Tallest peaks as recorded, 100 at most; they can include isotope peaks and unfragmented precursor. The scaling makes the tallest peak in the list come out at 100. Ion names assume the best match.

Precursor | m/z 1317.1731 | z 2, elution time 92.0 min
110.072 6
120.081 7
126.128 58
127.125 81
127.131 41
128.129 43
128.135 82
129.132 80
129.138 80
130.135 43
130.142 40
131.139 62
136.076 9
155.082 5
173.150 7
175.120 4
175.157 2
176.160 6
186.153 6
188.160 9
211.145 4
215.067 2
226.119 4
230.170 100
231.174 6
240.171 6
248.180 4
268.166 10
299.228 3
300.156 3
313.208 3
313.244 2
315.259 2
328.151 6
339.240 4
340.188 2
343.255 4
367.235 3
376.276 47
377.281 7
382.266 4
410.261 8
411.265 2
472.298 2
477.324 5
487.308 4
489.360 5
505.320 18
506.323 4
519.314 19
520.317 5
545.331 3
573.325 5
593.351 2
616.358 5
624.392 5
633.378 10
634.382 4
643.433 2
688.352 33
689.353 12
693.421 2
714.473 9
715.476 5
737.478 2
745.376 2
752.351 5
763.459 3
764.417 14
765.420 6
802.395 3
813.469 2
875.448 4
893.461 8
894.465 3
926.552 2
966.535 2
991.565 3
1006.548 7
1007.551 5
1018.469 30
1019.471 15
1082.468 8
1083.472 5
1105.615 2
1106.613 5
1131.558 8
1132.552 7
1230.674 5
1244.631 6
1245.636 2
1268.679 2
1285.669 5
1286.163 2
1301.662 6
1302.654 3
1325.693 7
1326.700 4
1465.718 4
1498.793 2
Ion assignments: reporter ion 126.128; reporter ion 127.125; reporter ion 127.131; reporter ion 128.129; reporter ion 128.135; reporter ion 129.132; reporter ion 129.138; reporter ion 130.135; reporter ion 130.142; reporter ion 131.139; immonium Y 136.076; cleaved tag 230.170; cleaved tag iso1 231.174; a1 299.228; y1 376.276; y1 iso1 377.281; b2-CH4SO 410.261; b2-CH4SO iso1 411.265; y2-H2O 487.308; y2 505.320; y2 iso1 506.323; b3-CH4SO 573.325; y3 633.378; y3 iso1 634.382; b4-CH4SO 688.352; b4-CH4SO iso1 689.353; b5-CH4SO 745.376; b4 752.351; y4 764.417; y4 iso1 765.420; b6-CH4SO 802.395; y5-H2O 875.448; y5 893.461; y5 iso1 894.465; y6 1006.548; y6 iso1 1007.551; b8-CH4SO 1018.469; b8-CH4SO iso1 1019.471; b8 1082.468; b8 iso1 1083.472; y7 1105.615; b9-CH4SO 1131.558; b9-CH4SO iso1 1132.552; b10-CH4SO 1244.631; b10-CH4SO iso1 1245.636; y8 1268.679; b11-CH4SO 1301.662; b11-CH4SO iso1 1302.654; y9 1325.693; y9 iso1 1326.700
Hits:
#1 (+229.16)-PM(+15.99)YDGGTDIIGYVLEMQEK(+229.16) (prob. 0.75)
#2 (+229.16)-P(+15.99)MYDGGTDIIGYVLEMQEK(+229.16) (prob. 0.20)

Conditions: The sample material stems from Mus musculus. Sample details: material: skeletal muscle. The peptides come from proteins digested with trypsin. For these measurements the instrument was Q Exactive HF.